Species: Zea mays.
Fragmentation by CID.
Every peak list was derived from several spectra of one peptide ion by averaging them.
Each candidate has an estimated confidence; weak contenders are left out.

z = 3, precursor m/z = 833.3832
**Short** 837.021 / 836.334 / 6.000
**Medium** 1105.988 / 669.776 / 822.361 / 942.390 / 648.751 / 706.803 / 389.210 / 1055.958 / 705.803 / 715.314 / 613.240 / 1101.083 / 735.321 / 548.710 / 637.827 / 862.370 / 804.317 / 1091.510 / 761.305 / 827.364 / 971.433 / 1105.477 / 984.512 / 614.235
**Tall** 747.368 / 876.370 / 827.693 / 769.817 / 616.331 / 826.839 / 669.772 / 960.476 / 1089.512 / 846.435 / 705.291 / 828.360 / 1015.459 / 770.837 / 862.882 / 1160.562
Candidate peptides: {"SDDDKKDYEELAENVMNIVDR": "very high"}
Elemental formula: C103H164N28O42S | Bond coverage: 10 of 20
Peak annotations: 389.210 y3 | 616.331 y5 | 747.368 y6 | 846.435 y7 | 960.476 y8 | 1089.512 y9 | 1160.562 y10 | 804.317 b7 | 548.710 b9^2+ | 613.240 b10^2+ | 669.776 b11^2+ | 705.291 b12^2+ | 769.817 b13^2+ | 826.839 b14^2+ | 876.370 b15^2+ | 761.305 b13-NH3^2+ | 827.364 precursor-H2O^3+ | 827.693 precursor-NH3^3+ | 705.803 b12^2+ isotope